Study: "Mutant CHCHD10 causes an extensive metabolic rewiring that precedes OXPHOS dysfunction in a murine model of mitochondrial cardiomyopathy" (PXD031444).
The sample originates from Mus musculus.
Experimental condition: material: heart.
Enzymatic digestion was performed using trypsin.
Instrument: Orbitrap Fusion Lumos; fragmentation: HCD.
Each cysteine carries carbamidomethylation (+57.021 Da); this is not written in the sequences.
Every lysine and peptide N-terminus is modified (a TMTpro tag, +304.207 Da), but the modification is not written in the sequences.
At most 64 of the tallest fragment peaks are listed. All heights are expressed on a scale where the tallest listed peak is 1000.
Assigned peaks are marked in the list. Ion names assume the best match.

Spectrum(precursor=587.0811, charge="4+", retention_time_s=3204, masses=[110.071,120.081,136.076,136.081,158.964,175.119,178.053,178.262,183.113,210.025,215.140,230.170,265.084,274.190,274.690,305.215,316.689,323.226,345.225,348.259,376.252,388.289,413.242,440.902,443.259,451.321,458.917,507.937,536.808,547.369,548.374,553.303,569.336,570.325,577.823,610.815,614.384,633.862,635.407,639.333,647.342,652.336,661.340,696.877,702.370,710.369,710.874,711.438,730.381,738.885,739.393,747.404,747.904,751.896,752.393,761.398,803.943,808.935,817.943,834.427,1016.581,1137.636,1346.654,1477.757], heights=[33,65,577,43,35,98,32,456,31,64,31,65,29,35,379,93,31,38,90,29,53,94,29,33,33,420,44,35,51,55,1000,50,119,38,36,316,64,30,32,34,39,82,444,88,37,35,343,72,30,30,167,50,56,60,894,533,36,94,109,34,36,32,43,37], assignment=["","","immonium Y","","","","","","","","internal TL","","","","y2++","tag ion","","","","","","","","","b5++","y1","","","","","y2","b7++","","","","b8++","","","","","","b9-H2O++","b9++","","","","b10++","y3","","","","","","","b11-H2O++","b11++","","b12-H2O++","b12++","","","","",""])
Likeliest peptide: TRPPEGYDTVTLYPK (0.99)
Modifications: only the fixed ones
Formula: C95[13C]14H171N21[15N]4O31
Calculated mass: 2344.2924 Da
Precursor mass error: +1.2 ppm
Explained intensity: 67%
Backbone bonds with an ion: 9 of 14
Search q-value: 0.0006
Observed mass: 2344.295 Da